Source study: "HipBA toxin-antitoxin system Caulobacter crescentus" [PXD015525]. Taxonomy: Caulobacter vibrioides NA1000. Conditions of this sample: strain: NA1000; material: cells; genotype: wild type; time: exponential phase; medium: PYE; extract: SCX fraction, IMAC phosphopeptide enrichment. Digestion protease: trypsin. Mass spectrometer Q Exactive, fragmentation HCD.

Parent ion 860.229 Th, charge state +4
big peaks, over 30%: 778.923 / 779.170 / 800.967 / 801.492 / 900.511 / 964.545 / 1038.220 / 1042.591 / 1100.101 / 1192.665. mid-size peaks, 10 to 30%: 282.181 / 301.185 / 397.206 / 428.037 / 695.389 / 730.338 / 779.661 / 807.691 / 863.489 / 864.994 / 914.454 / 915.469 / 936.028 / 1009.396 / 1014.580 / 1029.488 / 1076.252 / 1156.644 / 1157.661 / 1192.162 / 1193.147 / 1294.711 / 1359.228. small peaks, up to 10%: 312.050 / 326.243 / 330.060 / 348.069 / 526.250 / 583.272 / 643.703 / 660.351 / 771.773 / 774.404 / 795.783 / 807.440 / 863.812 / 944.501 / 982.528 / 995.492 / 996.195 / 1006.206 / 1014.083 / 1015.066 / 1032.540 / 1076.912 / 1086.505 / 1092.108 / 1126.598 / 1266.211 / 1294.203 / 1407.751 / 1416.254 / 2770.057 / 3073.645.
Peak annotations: y20^2+ 964.545, y32^3+ 1038.220, y22^2+ 1042.591, y32^4+ isotope 779.170, y32^4+ 778.923, y16^2+ 800.967, y18^2+ 900.511, y23^2+ 1100.101, y25^2+ isotope 1192.665, internal-PALD 397.206, y24^2+ 1156.644, y19^2+ 936.028, internal-IPA 282.181, y3 301.185, y22^3+ 695.389, y25^2+ 1192.162, y17^2+ 864.994, y21^2+ isotope 1014.580, y27^2+ isotope 1294.711, y27^2+ 1294.203, b3 326.243, internal-PALDE 526.250, y29^3+ 944.501, internal-PALDEG 583.272, y29^2+ 1416.254, y21^2+ 1014.083, y29-NH3^2+ 1407.751, b11 1126.598
ID: LVIPALDEGFALDGVGAAQPIGEARPRLPAAAPGK
Assignment confidence: 90%
Other candidates: none
Mods: none | Cleavages seen: 14 of 34 | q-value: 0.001 | Measured neutral mass: 3436.887 Da | Residues the ladder does not order: L1-I3, P4-L6, D7-E8, G9-F10, P20-A32, P33-K35